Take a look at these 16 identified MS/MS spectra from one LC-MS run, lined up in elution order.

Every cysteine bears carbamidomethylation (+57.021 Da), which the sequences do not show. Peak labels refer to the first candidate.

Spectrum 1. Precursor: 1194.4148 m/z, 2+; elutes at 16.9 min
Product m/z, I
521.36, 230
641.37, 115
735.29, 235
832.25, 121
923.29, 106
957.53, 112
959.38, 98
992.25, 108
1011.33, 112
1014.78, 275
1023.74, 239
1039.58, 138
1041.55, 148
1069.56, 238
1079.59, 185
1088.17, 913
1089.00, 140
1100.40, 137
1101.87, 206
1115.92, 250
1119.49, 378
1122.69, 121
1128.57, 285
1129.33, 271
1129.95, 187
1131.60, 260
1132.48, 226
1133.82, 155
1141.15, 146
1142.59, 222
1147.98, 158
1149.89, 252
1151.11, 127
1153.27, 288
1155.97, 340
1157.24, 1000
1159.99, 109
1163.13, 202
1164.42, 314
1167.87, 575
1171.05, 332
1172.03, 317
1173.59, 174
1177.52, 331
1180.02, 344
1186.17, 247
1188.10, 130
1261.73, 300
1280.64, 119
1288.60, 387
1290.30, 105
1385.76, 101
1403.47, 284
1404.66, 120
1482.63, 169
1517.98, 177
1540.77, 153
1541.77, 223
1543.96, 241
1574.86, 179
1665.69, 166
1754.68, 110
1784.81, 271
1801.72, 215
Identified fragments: 521.36 y4+ | 1041.55 y9+ | 1128.57 y10+ +S | 1288.60 y11+ +C | 1403.47 y12+ +D | 1540.77 y13+ +H | 1801.72 y15+ +CT | 1100.40 b9+ | 1665.69 b14+ | 957.53 a8+ | 1404.66 y12+ isotope
Putative peptide: VDEENCTHDCSTCGSDCADR
Estimated probability: 90%
Also possible: none found

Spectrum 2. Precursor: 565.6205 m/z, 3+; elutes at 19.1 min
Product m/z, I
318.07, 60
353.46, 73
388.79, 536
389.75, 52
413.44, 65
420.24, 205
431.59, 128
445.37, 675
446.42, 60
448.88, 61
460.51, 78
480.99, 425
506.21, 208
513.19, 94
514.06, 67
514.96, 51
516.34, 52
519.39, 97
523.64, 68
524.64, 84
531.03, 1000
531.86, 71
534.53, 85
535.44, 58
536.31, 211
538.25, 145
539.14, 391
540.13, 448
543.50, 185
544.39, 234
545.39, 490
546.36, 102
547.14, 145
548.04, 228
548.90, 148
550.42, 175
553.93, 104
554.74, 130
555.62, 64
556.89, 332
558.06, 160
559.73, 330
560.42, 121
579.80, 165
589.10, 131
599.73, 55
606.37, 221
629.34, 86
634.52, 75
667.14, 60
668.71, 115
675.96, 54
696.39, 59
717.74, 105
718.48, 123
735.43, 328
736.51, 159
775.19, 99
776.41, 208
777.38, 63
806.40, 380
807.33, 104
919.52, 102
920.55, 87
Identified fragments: 420.24 y4+ | 519.39 y5+ +V | 606.37 y6+ +S | 735.43 y7+ +E | 806.40 y8+ +A | 919.52 y9+ +L | 460.51 y9++ | 531.03 y11++ +AA | 599.73 y12++ +H | 668.71 y13++ +H | 776.41 b7+ | 388.79 b7++ | 445.37 b8++ +L | 480.99 b9++ +A | 545.39 b10++ +E | 589.10 b11++ +S | 775.19 b15++ | 536.31 b10-H2O++ | 579.80 b11-H2O++ | 629.34 b12-H2O++ | 559.73 precursor-H2O+++ | 736.51 y7+ isotope | 777.38 b7+ isotope | 807.33 y8+ isotope
Putative peptide: M[Oxidation]LVHHAALAESVGTDK
Estimated probability: 99%
Also possible: none found

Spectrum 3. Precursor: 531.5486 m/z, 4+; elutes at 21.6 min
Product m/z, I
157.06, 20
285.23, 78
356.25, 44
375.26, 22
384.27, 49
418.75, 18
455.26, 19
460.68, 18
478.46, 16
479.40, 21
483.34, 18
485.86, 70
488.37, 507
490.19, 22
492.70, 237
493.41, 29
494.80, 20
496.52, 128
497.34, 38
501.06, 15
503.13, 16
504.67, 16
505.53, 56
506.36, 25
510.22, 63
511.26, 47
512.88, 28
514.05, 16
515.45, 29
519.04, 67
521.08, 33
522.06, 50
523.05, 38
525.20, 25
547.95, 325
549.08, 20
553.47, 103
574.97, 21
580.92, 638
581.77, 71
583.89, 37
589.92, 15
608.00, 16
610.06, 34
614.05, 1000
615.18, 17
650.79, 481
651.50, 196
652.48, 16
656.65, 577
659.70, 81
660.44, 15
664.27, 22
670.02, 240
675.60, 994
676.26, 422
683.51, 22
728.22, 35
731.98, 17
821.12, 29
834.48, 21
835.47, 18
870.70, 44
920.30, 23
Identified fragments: 375.26 y3+ +VEK | 490.19 y4+ +D | 553.47 y9++ | 610.06 y10++ +I | 821.12 y14++ | 547.95 y14+++ | 870.70 y15++ +V | 580.92 y15+++ | 920.30 y16++ +V | 614.05 y16+++ | 656.65 y17+++ +Q | 675.60 y18+++ +G | 157.06 b2+ +VG | 285.23 b3+ +Q | 384.27 b4+ +V | 834.48 y7-H2O+ | 651.50 b7-H2O+ | 659.70 y11++ or b18+++ | 652.48 b7-H2O+ isotope
Putative peptide: VGQVVSVHVIPRPHQDVEK
Estimated probability: 99%
Also possible: none found

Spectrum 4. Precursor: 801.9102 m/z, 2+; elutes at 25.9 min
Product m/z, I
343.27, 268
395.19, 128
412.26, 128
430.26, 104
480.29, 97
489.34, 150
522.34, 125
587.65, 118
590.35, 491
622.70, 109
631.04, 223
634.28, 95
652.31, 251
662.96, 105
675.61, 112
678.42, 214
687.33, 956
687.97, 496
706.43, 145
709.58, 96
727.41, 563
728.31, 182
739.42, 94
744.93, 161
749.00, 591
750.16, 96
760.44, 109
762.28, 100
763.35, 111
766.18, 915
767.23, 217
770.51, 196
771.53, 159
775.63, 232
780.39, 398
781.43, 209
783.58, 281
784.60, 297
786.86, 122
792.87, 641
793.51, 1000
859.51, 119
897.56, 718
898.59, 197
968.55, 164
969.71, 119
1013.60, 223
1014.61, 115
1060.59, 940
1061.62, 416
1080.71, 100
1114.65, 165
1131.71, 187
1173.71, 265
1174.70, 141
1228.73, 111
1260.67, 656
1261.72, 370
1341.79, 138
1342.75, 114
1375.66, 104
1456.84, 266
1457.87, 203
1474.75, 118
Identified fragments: 489.34 y4+ | 590.35 y5+ +T | 727.41 y6+ +H | 897.56 y8+ +VA | 1060.59 y9+ +Y | 1173.71 y10+ +L | 587.65 y10++ | 1260.67 y11+ +S | 631.04 y11++ | 687.33 y12++ +I | 744.93 y13++ +D | 343.27 b3+ +NDI | 430.26 b4+ +S | 706.43 b6+ +LY | 1013.60 b9+ +VAH | 1114.65 b10+ +T | 1228.73 b11+ +N | 1341.79 b12+ +L | 1456.84 b13+ +D | 412.26 b4-H2O+ | 859.51 b8-NH3+ | 678.42 a6+ | 792.87 precursor-H2O++ | 728.31 y6+ isotope | 898.59 y8+ isotope | 1014.61 b9+ isotope | 1061.62 y9+ isotope | 1174.70 y10+ isotope | 1261.72 y11+ isotope | 1342.75 b12+ isotope | 1457.87 b13+ isotope
Putative peptide: NDISLYVAHTNLDK
Estimated probability: 99%
Also possible: none found

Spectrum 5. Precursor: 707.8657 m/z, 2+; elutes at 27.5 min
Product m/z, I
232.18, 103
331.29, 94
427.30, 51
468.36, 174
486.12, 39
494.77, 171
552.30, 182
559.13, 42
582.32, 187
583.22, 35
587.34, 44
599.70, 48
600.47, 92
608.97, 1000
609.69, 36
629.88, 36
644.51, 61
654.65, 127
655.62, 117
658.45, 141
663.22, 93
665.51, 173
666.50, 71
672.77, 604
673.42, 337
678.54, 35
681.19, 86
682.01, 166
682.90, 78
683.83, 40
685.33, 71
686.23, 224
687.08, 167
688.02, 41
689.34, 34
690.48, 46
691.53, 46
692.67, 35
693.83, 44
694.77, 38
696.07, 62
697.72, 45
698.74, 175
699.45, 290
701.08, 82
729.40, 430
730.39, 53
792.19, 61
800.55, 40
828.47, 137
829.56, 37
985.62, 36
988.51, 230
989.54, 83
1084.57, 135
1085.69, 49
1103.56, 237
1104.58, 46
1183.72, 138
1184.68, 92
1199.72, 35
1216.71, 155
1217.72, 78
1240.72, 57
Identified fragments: 232.18 y2+ +GR | 331.29 y3+ +V | 468.36 y4+ +H | 582.32 y5+ +N | 729.40 y6+ +F | 828.47 y7+ +V | 988.51 y8+ +C | 494.77 y8++ | 1103.56 y9+ +D | 552.30 y9++ | 1216.71 y10+ +L | 608.97 y10++ | 427.30 b4+ | 587.34 b5+ +C | 1084.57 b9+ | 1183.72 b10+ +V | 1240.72 b11+ +G | 658.45 y11++ or a6+ | 698.74 precursor-H2O++ | 583.22 y5+ isotope | 730.39 y6+ isotope | 829.56 y7+ isotope | 989.54 y8+ isotope | 1085.69 b9+ isotope | 1104.58 y9+ isotope | 1184.68 b10+ isotope | 1217.72 y10+ isotope
Putative peptide: VVLDCVFNHVGR
Estimated probability: 99%
Also possible: none found

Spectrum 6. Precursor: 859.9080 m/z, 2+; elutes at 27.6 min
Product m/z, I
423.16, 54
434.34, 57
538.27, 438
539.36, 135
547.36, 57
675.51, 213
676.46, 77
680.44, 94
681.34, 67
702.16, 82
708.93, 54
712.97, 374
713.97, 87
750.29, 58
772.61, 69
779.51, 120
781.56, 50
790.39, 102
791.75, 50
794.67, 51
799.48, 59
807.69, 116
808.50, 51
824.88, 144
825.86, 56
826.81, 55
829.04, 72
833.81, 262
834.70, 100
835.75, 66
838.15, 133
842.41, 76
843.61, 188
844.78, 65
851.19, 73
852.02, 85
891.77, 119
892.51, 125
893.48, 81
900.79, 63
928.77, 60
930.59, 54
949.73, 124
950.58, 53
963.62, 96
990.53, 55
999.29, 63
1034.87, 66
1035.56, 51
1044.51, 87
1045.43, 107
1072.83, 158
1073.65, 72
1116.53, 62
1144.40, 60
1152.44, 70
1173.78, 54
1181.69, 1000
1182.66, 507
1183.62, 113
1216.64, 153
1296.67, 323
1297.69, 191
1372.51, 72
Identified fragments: 547.36 y5+ | 675.51 y7+ +GA | 790.39 y8+ +D | 1181.69 y11+ +PFF | 1296.67 y12+ +D | 712.97 y13++ +K | 423.16 b3+ +MYK | 538.27 b4+ +D | 1044.51 b8+ | 1372.51 b12+ | 539.36 b4+ isotope | 676.46 y7+ isotope | 1182.66 y11+ isotope | 1297.69 y12+ isotope
Putative peptide: MYKDPFFDGAAETVK
Estimated probability: 99%
Also possible: none found

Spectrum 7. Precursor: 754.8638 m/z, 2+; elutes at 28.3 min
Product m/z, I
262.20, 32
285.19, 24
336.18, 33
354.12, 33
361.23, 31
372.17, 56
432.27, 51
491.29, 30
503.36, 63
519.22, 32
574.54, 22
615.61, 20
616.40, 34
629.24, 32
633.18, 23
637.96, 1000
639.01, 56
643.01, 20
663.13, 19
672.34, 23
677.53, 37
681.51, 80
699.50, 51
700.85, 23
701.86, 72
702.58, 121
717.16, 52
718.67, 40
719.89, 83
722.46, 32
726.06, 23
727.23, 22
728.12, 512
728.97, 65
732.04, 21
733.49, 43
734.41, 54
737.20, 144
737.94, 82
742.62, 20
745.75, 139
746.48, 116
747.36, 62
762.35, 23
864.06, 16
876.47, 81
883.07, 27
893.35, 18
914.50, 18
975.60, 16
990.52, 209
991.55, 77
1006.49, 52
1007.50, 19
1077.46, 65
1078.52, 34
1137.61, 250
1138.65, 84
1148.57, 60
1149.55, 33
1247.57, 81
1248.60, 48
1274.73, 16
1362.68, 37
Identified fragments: 262.20 y2+ +DK | 361.23 y3+ +V | 432.27 y4+ +A | 503.36 y5+ +A | 876.47 y8+ +EML | 990.52 y9+ +N | 1137.61 y10+ +F | 637.96 y11++ +H | 681.51 y12++ +S | 372.17 b3+ +FSH | 519.22 b4+ +F | 633.18 b5+ +N | 762.35 b6+ +E | 893.35 b7+ +M | 1006.49 b8+ +L | 1077.46 b9+ +A | 1148.57 b10+ +A | 1247.57 b11+ +V | 1362.68 b12+ +D | 354.12 b3-H2O+ | 491.29 a4+ | 734.41 a6+ | 745.75 precursor-H2O++ | 991.55 y9+ isotope | 1007.50 b8+ isotope | 1078.52 b9+ isotope | 1138.65 y10+ isotope | 1149.55 b10+ isotope | 1248.60 b11+ isotope
Putative peptide: FSHFNEMLAAVDK
Estimated probability: 99%
Also possible: none found

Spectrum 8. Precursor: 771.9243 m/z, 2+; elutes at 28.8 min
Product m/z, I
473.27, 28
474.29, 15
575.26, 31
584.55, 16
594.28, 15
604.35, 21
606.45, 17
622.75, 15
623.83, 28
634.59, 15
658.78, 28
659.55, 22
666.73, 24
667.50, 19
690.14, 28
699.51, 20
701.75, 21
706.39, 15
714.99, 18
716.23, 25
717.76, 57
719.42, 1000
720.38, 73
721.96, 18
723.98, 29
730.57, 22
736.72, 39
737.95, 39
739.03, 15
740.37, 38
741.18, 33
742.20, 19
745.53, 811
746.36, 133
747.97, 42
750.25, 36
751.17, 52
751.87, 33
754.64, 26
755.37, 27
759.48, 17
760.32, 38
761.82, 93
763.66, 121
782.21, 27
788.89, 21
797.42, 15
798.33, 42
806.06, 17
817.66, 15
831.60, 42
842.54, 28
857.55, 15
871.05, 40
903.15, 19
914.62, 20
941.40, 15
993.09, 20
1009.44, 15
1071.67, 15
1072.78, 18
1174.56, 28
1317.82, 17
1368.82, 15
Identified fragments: 473.27 y4+ | 604.35 y5+ +M | 831.60 y7+ +NL | 1174.56 y10+ +TNQ
Putative peptide: IIAATNQNLMNAIR
Estimated probability: 90%
Also possible: none found

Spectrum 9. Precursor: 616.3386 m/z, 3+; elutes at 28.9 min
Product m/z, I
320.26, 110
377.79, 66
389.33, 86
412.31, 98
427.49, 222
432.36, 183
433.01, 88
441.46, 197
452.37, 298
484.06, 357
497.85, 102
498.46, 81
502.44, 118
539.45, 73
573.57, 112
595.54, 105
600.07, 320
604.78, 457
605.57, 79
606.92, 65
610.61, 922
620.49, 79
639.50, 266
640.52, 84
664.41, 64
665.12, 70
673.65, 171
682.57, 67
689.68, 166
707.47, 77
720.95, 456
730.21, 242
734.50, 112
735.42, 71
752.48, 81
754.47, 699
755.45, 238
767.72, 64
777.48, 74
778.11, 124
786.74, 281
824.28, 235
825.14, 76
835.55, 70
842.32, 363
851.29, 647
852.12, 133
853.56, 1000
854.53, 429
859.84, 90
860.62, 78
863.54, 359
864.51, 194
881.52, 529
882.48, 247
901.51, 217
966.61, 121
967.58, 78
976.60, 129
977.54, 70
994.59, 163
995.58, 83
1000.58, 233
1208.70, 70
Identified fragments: 389.33 y3+ +LEK | 502.44 y4+ +L | 639.50 y5+ +H | 754.47 y6+ +D | 377.79 y6++ | 853.56 y7+ +V | 427.49 y7++ | 966.61 y8+ +I | 484.06 y8++ | 689.68 y12++ | 767.72 y13++ +R | 824.28 y14++ +L | 859.84 y15++ +A | 573.57 y15+++ | 752.48 b7+ | 881.52 b8+ +E | 441.46 b8++ | 994.59 b9+ +I | 497.85 b9++ | 1208.70 b11+ +VD | 604.78 b11++ | 673.65 b12++ +H | 730.21 b13++ +L | 786.74 b14++ +L | 851.29 b15++ +E | 835.55 y7-H2O+ | 452.37 b4-H2O+ | 620.49 b6-H2O+ | 734.50 b7-H2O+ | 432.36 b8-H2O++ | 976.60 b9-H2O+ | 664.41 b12-H2O++ | 720.95 b13-H2O++ | 777.48 b14-H2O++ | 610.61 precursor-H2O+++ | 640.52 y5+ isotope | 755.45 y6+ isotope | 854.53 y7+ isotope | 882.48 b8+ isotope | 967.58 y8+ isotope | 995.58 b9+ isotope
Putative peptide: EALRPANEIVDHLLEK
Estimated probability: 99%
Also possible: none found

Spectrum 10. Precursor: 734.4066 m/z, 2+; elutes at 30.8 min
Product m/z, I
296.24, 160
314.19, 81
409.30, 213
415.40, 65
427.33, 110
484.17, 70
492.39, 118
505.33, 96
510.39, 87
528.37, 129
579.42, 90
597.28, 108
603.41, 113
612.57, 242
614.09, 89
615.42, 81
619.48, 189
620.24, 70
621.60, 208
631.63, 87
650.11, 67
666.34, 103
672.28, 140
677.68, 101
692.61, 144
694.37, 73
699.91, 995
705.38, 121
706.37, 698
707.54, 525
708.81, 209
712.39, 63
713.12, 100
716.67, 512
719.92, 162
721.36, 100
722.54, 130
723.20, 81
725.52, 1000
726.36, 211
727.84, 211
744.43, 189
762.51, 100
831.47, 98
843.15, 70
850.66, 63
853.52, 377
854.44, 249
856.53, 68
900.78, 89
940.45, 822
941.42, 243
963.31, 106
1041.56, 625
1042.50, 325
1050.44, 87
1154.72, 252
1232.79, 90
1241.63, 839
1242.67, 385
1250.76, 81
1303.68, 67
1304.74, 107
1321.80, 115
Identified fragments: 505.33 y5+ | 619.48 y6+ +N | 706.37 y7+ +S | 853.52 y8+ +F | 940.45 y9+ +S | 1041.56 y10+ +T | 1154.72 y11+ +L | 1241.63 y12+ +S | 621.60 y12++ | 314.19 b3+ +IIS | 427.33 b4+ +L | 528.37 b5+ +T | 615.42 b6+ +S | 762.51 b7+ +F | 1050.44 b10+ +SNS | 1250.76 b12+ +SL | 1321.80 b13+ +A | 296.24 b3-H2O+ | 409.30 b4-H2O+ | 510.39 b5-H2O+ | 744.43 b7-H2O+ | 831.47 b8-H2O+ | 1303.68 b13-H2O+ | 1304.74 b13-NH3+ | 725.52 precursor-H2O++ | 854.44 y8+ isotope | 941.42 y9+ isotope | 1042.50 y10+ isotope | 1242.67 y12+ isotope
Putative peptide: IISLTSFSNSSLAK
Estimated probability: 99%
Also possible: none found

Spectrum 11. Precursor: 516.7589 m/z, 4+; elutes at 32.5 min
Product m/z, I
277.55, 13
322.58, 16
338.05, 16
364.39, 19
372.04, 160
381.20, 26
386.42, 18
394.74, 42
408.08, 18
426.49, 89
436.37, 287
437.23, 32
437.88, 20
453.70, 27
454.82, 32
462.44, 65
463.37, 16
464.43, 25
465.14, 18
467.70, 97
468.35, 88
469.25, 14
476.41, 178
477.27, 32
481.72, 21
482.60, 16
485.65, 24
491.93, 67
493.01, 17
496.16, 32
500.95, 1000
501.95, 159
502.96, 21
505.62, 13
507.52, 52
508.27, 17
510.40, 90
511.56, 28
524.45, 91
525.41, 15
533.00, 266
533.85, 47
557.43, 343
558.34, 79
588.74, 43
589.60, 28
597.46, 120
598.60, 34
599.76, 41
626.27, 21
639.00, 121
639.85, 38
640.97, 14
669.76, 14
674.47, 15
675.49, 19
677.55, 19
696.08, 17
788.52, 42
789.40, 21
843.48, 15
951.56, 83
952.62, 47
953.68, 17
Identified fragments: 436.37 y8++ | 500.95 y9++ +E | 557.43 y10++ +I | 372.04 y10+++ | 639.00 y11++ +Y | 426.49 y11+++ | 788.52 b6+ | 394.74 b6++ | 951.56 b7+ +Y | 476.41 b7++ | 533.00 b8++ +I | 597.46 b9++ +E | 789.40 b6+ isotope | 952.62 b7+ isotope
Putative peptide: LHYFLNYIEGSMHVGQR
Estimated probability: 99%
Also possible: none found

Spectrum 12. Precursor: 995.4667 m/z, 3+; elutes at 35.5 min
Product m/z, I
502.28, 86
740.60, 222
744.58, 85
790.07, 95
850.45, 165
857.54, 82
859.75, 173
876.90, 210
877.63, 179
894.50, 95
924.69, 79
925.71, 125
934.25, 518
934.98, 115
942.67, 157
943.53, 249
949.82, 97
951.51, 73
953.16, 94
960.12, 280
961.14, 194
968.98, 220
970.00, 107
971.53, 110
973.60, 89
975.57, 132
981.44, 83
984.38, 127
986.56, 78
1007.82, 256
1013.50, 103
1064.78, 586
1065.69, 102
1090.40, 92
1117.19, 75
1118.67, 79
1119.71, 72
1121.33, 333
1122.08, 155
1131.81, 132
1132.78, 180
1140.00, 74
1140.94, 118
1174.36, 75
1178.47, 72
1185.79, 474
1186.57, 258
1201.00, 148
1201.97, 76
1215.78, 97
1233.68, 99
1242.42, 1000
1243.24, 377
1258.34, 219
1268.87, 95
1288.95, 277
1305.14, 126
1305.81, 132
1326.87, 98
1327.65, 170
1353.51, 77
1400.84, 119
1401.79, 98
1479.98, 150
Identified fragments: 850.45 y7+ | 1013.50 y8+ +Y | 876.90 y15++ | 1007.82 y17++ +FN | 1064.78 y18++ +N | 1121.33 y19++ +L | 1185.79 y20++ +E | 1242.42 y21++ +I | 1400.84 y24++ +FGI | 502.28 b5+ | 744.58 b7+ +IE | 857.54 b8+ +L | 971.53 b9+ +N | 1118.67 b10+ +F | 986.56 b18++ | 943.53 a9+ | 934.25 y16++ or y24+++
Putative peptide: SPFGIIELNFNPSTDMHAYPYQGTER
Estimated probability: 90%
Also possible: none found

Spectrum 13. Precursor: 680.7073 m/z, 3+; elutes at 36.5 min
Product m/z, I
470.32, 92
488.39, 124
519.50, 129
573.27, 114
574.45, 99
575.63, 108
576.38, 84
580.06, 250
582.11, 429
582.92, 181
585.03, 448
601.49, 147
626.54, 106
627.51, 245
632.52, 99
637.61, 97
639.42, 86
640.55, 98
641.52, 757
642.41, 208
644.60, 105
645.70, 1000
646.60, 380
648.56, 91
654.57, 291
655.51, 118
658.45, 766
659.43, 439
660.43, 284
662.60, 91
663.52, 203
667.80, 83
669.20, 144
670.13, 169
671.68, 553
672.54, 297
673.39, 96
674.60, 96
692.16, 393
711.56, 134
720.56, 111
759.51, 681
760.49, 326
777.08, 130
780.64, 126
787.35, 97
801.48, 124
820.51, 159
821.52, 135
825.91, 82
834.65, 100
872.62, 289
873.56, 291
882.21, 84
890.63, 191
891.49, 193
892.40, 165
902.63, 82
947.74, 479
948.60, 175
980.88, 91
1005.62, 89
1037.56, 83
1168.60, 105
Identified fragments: 488.39 y4+ | 601.49 y5+ +I | 658.45 y6+ +G | 759.51 y7+ +T | 872.62 y8+ +I | 470.32 b4+ | 1037.56 b9+ | 519.50 b9++ | 1168.60 b10+ +M | 585.03 b10++ | 641.52 b11++ +I | 692.16 b12++ +T | 720.56 b13++ +G | 834.65 b15++ +ID | 947.74 b17++ +LI | 777.08 b14++ or y14-H2O++ | 760.49 y7+ isotope
Putative peptide: IQVEHTISEMITGIDLIK
Estimated probability: 99%
Also possible: none found

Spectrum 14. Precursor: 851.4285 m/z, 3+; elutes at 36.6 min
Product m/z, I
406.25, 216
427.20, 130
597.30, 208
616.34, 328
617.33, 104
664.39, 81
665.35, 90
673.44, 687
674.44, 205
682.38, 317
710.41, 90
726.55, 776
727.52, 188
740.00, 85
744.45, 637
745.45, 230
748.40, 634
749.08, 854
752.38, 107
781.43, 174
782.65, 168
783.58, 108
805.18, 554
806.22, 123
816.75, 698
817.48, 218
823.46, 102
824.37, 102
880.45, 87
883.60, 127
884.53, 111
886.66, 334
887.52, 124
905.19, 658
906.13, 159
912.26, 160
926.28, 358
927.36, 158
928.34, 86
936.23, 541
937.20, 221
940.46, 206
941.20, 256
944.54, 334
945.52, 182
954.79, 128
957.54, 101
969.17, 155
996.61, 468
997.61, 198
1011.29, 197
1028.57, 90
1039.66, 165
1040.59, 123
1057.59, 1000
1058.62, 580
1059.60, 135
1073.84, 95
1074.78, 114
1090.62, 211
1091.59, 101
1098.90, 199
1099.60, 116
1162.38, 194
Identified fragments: 406.25 y3+ +MQK | 616.34 y5+ +PI | 673.44 y6+ +G | 744.45 y7+ +A | 957.54 y9+ +NV | 748.40 y13++ | 805.18 y14++ +I | 886.66 y15++ +Y | 936.23 y16++ +V | 1098.90 y19++ +PEV | 682.38 b6+ | 781.43 b7+ +V | 944.54 b8+ +Y | 1057.59 b9+ +I | 905.19 b15++ | 969.17 b17++ +AG | 664.39 b6-H2O+ | 665.35 b6-NH3+ | 940.46 b16++ or y9-NH3+ | 617.33 y5+ isotope | 674.44 y6+ isotope | 745.45 y7+ isotope | 945.52 b8+ isotope | 1058.62 b9+ isotope
Putative peptide: ELNPEVVYIPDYYNVAGPIMQK
Estimated probability: 90%
Also possible: none found

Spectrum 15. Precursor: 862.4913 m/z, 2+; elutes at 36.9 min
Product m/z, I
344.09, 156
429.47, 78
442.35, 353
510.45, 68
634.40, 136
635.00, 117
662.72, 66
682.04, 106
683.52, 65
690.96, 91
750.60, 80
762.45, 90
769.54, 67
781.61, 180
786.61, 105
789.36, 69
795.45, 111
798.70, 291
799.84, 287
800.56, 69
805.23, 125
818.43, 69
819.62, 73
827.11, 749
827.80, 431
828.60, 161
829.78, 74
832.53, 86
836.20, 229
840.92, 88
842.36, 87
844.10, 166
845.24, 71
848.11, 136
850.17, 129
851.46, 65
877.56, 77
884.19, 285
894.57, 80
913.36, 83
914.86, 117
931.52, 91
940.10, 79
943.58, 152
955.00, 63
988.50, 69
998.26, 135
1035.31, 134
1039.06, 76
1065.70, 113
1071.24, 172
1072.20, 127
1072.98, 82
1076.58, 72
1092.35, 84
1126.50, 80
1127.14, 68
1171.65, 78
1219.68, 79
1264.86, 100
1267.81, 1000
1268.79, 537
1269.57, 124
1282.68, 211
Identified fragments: 442.35 y4+ | 943.58 y9+ | 1267.81 y12+ +PNI | 634.40 y12++ | 690.96 y13++ +I | 344.09 b3+ +MLV | 781.61 b7+ | 894.57 b8+ +I | 1282.68 b12+ | 877.56 b8-NH3+ | 1264.86 b12-H2O+ | 429.47 a4+ | 1268.79 y12+ isotope
Putative peptide: MLVIPNIIDSSVPIGR
Estimated probability: 90%
Also possible: none found

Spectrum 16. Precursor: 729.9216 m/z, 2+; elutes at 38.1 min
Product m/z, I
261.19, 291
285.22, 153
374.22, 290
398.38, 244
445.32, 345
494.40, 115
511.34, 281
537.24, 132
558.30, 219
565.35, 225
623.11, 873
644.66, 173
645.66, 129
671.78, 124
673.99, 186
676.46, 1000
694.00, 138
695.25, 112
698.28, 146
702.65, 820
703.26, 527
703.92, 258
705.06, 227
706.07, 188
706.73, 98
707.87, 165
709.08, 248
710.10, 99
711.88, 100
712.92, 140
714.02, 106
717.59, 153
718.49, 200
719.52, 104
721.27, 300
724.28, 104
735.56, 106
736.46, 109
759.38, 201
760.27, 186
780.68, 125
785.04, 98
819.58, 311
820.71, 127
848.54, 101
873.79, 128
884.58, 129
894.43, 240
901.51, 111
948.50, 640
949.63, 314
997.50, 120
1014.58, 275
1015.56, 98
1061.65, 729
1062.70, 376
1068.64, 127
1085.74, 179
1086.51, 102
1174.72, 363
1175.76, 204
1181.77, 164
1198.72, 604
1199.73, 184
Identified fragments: 261.19 y3+ +GGK | 374.22 y4+ +L | 445.32 y5+ +A | 558.30 y6+ +L | 819.58 y8+ +NF | 948.50 y9+ +E | 1061.65 y10+ +I | 1174.72 y11+ +I | 644.66 y12++ +I | 285.22 b3+ +GNI | 398.38 b4+ +I | 511.34 b5+ +I | 901.51 b8+ +ENF | 1014.58 b9+ +L | 1085.74 b10+ +A | 1198.72 b11+ +L | 494.40 b5-NH3+ | 736.46 b7-H2O+ | 884.58 b8-NH3+ | 997.50 b9-NH3+ | 1068.64 b10-NH3+ | 1181.77 b11-NH3+ | 721.27 precursor-H2O++ | 820.71 y8+ isotope | 949.63 y9+ isotope | 1015.56 b9+ isotope | 1062.70 y10+ isotope | 1175.76 y11+ isotope | 1199.73 b11+ isotope
Putative peptide: GNIIIENFLALGGK
Estimated probability: 99%
Also possible: none found

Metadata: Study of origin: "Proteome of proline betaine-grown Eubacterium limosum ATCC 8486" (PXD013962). Biological source: Eubacterium limosum. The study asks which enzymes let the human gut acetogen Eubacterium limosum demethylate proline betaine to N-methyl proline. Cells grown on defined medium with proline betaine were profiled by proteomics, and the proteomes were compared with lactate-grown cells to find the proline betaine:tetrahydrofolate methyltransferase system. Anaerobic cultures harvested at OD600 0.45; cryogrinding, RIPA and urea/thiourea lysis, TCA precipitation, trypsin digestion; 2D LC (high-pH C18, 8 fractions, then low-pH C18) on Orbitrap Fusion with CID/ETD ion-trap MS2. Experimental condition: strain: ATCC 8486; material: cells; medium: defined medium with 50 mM proline betaine; treatment: growth substrate proline betaine. Proteolysis: trypsin. Run on Orbitrap Fusion. MS2 resolution: low (0.5 m/z tolerance).